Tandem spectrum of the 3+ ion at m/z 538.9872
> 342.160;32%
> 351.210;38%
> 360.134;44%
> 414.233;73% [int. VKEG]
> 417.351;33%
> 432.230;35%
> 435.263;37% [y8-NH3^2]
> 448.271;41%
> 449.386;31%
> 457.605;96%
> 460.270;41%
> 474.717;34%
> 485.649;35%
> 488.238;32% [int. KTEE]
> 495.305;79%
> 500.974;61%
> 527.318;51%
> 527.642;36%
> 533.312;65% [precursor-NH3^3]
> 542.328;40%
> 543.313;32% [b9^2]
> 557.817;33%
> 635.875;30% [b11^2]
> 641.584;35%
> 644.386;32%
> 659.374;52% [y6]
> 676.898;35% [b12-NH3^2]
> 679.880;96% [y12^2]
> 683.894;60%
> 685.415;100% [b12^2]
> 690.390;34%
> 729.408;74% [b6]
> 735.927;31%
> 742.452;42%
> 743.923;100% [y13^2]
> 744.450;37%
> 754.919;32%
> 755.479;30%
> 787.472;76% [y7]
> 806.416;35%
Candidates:
1) KKTEEIVKEGKVLN	99%
Mods: none
Explained intensity: 42%
Cleavages seen: 8 of 13
From protein: Acyl-coenzyme A diphosphatase NUDT19 (Nudt19, P11930)
Species: Mus musculus
Observed mass: 1613.940 Da
Stretches of unproven order: T3-I6, G10-K11, L13-N14

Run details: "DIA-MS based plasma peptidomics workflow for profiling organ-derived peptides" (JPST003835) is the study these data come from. The sample was prepared from Mus musculus. Sample details: material: kidney; extract: endogenous peptide extract. Digestion enzyme: none used. The data come from timsTOF HT.